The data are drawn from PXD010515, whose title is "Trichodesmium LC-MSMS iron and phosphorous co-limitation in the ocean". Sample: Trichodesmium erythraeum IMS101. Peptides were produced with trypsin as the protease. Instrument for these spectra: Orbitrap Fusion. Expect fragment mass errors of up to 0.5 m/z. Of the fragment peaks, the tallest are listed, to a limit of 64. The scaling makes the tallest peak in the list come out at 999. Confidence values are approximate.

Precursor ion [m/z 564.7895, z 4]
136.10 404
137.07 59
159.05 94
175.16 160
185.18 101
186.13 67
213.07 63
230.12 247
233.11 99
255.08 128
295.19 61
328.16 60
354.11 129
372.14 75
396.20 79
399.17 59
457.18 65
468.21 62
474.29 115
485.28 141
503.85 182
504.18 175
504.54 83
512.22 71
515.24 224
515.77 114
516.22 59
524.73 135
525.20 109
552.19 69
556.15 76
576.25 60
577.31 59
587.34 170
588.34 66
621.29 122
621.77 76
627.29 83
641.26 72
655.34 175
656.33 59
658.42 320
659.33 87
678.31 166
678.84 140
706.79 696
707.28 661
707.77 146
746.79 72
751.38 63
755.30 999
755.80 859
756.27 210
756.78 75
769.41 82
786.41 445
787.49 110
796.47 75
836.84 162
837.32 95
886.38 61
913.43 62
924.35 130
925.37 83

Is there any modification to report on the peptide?
Modifications to report: none.

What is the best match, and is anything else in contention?
NASVIVYPGGGPDVFRPHSMR
Confidence: confident

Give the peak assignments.
175.16 [y1] | 627.29 [y5] | 515.24 [y8^2+] | 621.29 [y10^2+] | 678.31 [y12^2+] | 706.79 [y13^2+] | 755.30 [y14^2+] | 504.18 [y14^3+] | 836.84 [y15^2+] | 886.38 [y16^2+] | 372.14 [b4] | 485.28 [b5] | 512.22 [y4-H2O] | 913.43 [y7-NH3] | 255.08 [b3-H2O] | 354.11 [b4-H2O] | 468.21 [b5-NH3] | 136.10 [imm Y]

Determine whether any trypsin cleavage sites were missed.
Missed sites: 0.